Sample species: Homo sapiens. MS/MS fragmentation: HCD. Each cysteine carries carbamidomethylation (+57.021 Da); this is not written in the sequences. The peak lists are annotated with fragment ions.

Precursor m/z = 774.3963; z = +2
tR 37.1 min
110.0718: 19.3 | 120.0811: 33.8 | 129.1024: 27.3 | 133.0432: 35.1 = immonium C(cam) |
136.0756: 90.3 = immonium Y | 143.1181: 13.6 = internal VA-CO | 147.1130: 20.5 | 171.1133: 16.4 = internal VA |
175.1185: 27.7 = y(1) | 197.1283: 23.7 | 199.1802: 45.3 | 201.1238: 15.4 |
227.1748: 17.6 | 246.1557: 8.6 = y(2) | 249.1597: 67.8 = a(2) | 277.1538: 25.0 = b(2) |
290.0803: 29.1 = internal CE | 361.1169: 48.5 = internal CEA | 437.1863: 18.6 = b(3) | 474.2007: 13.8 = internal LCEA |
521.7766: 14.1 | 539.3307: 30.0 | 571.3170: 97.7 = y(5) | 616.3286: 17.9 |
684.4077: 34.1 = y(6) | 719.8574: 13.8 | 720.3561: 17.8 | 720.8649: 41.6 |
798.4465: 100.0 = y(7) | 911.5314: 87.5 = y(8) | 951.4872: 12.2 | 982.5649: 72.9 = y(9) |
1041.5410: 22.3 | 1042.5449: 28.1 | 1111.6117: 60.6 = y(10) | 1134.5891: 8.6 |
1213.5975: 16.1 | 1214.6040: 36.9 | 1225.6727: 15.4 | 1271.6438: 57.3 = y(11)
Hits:
1) YLCEALNLPEVAR (prob. 0.99)
PTMs: only the fixed ones | Theoretical neutral mass: 1546.7814 Da | Mass error: -2.1 ppm | Backbone bonds with an ion: 9 of 12 | Taxon: Homo sapiens | Order not shown by the fragments: Y1-L2, P9-V11